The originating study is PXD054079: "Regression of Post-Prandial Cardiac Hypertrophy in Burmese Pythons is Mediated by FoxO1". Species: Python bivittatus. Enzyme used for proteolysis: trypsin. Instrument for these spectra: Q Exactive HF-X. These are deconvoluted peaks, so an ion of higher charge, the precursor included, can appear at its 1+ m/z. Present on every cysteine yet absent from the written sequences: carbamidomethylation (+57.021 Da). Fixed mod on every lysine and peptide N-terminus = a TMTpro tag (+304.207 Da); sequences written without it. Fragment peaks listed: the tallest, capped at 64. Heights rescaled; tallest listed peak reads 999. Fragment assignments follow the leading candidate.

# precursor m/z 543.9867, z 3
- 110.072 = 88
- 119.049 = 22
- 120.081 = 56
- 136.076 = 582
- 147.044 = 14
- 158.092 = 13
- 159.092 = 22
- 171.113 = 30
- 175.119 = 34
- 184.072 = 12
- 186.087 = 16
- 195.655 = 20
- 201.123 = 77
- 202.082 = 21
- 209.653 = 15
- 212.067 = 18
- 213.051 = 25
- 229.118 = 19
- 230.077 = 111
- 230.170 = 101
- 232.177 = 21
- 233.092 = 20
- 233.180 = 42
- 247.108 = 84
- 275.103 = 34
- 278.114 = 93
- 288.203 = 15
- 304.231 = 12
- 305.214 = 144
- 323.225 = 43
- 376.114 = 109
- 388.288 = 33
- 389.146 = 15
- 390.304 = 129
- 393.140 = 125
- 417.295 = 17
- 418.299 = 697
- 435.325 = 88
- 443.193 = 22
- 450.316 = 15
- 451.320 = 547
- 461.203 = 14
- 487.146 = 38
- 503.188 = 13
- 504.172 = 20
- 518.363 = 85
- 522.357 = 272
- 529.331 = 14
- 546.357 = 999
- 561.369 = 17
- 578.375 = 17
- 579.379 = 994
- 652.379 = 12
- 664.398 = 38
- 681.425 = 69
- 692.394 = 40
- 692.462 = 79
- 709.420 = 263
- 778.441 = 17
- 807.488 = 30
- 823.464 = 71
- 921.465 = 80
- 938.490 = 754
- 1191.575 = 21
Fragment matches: 136.076 [Imm-Y] | 171.113 [int. LG] | 201.123 [int. DL-CO] | 202.082 [int. ND-CO] | 229.118 [int. DL] | 230.077 [int. ND] | 278.114 [int. YN] | 305.214 [intact tag] | 390.304 [a1] | 393.140 [int. YND] | 418.299 [b1] | 451.320 [y1] | 518.363 [a2] | 522.357 [y2] | 529.331 [b2-NH3] | 546.357 [b2] | 561.369 [y3-H2O] | 579.379 [y3] | 681.425 [a3] | 692.394 [b3-NH3] | 692.462 [y4] | 709.420 [b3] | 807.488 [y5] | 823.464 [b4] | 921.465 [b5-NH3] | 938.490 [b5]
Match: LQYNDLGAK, probability 99%
Modified residues: only the fixed ones
Precursor error: -0.0 ppm
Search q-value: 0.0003
Protein: Dystrophin-like (LOC103062955, A0A9F5MVI1)
Position in protein: 1428-1436
Protein's organism: Python bivittatus
Precursor neutral mass: 1628.938 Da
Order taken from the database: none